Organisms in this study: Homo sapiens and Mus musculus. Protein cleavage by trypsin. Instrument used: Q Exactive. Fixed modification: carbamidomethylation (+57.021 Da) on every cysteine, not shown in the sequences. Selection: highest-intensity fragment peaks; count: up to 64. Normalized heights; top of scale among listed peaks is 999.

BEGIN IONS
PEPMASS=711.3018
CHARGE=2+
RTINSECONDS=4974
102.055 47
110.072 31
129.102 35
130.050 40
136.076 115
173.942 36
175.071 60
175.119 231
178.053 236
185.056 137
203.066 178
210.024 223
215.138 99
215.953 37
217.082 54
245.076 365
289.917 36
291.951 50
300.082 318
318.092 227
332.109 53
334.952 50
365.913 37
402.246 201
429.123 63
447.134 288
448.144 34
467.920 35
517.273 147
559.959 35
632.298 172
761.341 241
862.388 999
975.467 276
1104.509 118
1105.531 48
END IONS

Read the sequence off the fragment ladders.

The precursor at m/z 711.3018, charge 2+, has a neutral mass of 1420.589 Da.

y ladder, starting at 19.018 for water plus a proton, read from the C-terminus:
y1 175.119: +156.101 = R
y3 402.246: +227.127 = a gap (could be A + R, or L/I + N, or Q + V, in either order)
y4 517.273: +115.027 = D
y5 632.298: +115.025 = D
y6 761.341: +129.043 = E
y7 862.388: +101.047 = T
y8 975.467: +113.079 = L/I
y9 1104.509: +129.042 = E
Delta (MH+ - last y): 317.09 = an unassigned stretch

The b ions, taken from the N-terminus, build up from a proton (1.007):
b2 203.066: +202.059 = a gap (could be A + M, or D + S, in either order)
b3 318.092: +115.026 = D
b4 447.134: +129.042 = E

From these steps alone: [gap 202.059]DELTEDD[gap 227.127]R. Leu and Ile weigh the same, so both are written L.

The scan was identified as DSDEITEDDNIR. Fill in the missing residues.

202.059: DS, 202.059 by calculation
227.127: NI, 227.127 by calculation
Total: 1420.595 Da calculated, 1420.589 Da from the precursor.

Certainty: secure
Fragment matches: 862.388 -> y7; 245.076 -> int. DE; 300.082 -> b3-H2O; 447.134 -> b4; 975.467 -> y8; 761.341 -> y6; 175.119 -> y1; 318.092 -> b3; 402.246 -> y3; 203.066 -> b2; 632.298 -> y5; 517.273 -> y4; 185.056 -> b2-H2O; 1104.509 -> y9; 215.138 -> int. IT; 429.123 -> b4-H2O; 175.071 -> a2; 217.082 -> int. DE-CO; 332.109 -> int. SDE; 102.055 -> imm E